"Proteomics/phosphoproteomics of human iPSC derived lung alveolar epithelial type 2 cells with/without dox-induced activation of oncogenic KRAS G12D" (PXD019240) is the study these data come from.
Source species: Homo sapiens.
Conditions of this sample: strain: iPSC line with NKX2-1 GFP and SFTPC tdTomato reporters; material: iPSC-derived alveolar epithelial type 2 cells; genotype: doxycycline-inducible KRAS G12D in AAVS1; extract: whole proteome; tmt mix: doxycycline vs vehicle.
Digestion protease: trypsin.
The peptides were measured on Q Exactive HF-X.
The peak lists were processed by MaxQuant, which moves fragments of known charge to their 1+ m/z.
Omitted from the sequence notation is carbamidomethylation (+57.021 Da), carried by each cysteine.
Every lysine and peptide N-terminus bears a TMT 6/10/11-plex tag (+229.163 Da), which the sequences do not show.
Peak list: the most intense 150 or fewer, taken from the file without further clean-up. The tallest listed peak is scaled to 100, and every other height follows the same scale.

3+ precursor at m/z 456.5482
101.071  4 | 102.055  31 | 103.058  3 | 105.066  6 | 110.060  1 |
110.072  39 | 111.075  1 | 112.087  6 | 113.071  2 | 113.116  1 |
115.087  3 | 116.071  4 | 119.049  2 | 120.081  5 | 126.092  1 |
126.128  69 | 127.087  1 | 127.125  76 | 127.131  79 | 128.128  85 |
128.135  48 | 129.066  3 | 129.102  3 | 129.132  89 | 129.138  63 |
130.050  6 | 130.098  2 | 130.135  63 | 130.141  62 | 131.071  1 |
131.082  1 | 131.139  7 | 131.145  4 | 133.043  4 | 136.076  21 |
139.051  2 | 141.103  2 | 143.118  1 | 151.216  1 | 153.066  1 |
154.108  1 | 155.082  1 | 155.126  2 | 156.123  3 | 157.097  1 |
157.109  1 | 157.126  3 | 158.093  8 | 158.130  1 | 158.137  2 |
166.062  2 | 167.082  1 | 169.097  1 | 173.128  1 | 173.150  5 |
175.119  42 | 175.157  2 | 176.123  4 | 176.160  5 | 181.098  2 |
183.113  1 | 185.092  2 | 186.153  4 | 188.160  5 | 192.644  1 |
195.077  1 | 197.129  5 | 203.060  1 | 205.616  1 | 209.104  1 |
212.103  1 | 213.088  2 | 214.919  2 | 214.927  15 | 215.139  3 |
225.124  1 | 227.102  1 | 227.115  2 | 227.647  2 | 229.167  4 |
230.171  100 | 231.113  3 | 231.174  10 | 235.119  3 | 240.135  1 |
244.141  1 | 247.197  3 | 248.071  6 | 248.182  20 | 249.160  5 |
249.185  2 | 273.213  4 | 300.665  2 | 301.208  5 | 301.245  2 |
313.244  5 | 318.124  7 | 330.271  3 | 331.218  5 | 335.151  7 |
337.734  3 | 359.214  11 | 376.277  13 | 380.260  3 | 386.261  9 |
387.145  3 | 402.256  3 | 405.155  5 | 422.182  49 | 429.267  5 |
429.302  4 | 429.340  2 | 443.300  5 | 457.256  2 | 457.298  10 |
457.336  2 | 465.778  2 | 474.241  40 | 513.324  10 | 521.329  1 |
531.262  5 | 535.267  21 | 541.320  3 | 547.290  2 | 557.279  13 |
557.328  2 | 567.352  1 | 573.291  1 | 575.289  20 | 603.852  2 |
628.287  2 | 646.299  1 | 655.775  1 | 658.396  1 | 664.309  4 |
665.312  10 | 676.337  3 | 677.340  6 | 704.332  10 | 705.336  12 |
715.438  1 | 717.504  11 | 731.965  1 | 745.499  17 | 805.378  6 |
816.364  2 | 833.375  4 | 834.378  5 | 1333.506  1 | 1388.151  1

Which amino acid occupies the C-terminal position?
Arginine [R].

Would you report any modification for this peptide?
None to report.

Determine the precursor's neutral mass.
Multiplying (m/z − 1.00728) by 3 gives a neutral mass of 1366.623 Da.

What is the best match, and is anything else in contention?
1. EDTEEISCR | 99%

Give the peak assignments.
[(230.171, "tag ion"), (129.132, "reporter"), (128.128, "reporter"), (127.131, "reporter"), (127.125, "reporter"), (126.128, "reporter"), (130.135, "reporter"), (129.138, "reporter"), (130.141, "reporter"), (422.182, "y3"), (128.135, "reporter"), (175.119, "y1"), (474.241, "b2"), (102.055, "E immonium"), (535.267, "y4"), (575.289, "b3"), (557.279, "b3-H2O"), (359.214, "b1"), (704.332, "b4"), (231.174, "tag ion M+1"), (158.093, "y1-NH3"), (335.151, "y2"), (318.124, "y2-NH3"), (131.139, "reporter"), (112.087, "R-NH3 immonium"), (805.378, "a5"), (331.218, "a1"), (405.155, "y3-NH3"), (834.378, "b5 M+1"), (131.145, "reporter"), (664.309, "y5"), (833.375, "b5"), (133.043, "C(cam) immonium"), (176.123, "y1 M+1"), (676.337, "a4"), (103.058, "E immonium M+1"), (547.290, "a3"), (157.109, "y1-H2O"), (646.299, "y5-H2O")]

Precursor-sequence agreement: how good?
Taking 456.5485 as the calculated m/z, the error equals -0.7 ppm.

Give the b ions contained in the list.
b1, b2, b3, b4 and b5.

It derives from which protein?
B-cell lymphoma/leukemia 10 (BCL10, O95999), residues 50 to 58.